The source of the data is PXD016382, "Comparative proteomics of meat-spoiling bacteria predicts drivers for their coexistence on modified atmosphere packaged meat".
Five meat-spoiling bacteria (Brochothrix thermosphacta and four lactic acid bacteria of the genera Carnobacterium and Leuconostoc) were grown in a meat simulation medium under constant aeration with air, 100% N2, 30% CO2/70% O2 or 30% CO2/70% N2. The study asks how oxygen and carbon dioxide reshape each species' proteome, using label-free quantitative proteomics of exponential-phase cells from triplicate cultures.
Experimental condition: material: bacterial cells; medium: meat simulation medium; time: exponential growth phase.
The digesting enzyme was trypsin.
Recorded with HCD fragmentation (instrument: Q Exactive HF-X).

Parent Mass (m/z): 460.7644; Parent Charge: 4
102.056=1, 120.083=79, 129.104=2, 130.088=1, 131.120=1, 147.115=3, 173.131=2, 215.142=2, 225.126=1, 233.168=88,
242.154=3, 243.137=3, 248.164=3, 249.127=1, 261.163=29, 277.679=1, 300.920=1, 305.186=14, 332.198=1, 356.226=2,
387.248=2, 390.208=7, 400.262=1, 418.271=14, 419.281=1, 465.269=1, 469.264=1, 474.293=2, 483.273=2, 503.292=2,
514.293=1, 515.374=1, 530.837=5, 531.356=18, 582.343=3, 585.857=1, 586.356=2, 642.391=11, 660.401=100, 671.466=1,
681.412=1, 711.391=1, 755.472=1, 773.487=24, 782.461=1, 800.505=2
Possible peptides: {"TGRPAVETVFTVLHAGGK": "90%"}
PTMs: none
Formula: C82H134N24O24
Monoisotopic mass: 1839.0003 Da
Precursor error: +15.3 ppm
Neutral mass: 1839.028 Da
Interpreted peaks:
147.115 y1
332.198 y4
681.412 y7
782.461 y8
465.269 y9^2+
483.273 b5
582.343 b6
711.391 b7
129.104 y1-18
130.088 y1-17
102.056 immonium E
120.083 immonium F
Likely also present: FLEIIGTK, charge 2, m/z 460.78; its peaks: y2 248.164, b2 261.163, y3 305.186, b3 390.208, y4 418.271, b4 503.292, y5 531.356, y6 660.401, y7 773.487